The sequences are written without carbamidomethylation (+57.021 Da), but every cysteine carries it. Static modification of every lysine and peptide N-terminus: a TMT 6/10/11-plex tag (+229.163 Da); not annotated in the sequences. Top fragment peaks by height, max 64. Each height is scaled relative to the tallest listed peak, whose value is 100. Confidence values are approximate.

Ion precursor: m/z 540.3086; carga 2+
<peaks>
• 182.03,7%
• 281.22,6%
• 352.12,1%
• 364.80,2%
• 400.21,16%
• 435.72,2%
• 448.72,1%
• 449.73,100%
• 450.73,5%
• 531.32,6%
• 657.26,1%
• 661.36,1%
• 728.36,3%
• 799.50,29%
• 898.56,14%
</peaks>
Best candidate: LQWAAVY
Match probability: 99%
Mods: only the fixed ones; Chemical formula: C50[13C]4H79N10[15N]O12; Mass error: +1.1 ppm; Backbone bonds with an ion: 4 of 6; From protein: Acyl-CoA synthetase (PAPYR_4350, A0ABQ8UNM6); Protein positions: 221-227; Neutral mass: 1078.603 Da; Cleavage: one end was not made by the enzyme; Stretches of unproven order: L1-W3
Fragment ions: 182.03 (y1) | 281.22 (y2) | 352.12 (y3) | 531.32 (precursor-H2O^2) | 657.26 (b3) | 728.36 (b4) | 799.50 (b5) | 898.56 (b6)

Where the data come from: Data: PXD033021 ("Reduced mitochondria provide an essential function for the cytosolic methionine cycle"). The sample material stems from Paratrimastix pyriformis. The sample: material: cells; tmt channels: differential centrifugation subcellular fractions (LOPIT). The proteins were cleaved with trypsin. Instrument and fragmentation method: Orbitrap Fusion, CID. Fragment m/z values are accurate only to about 0.5.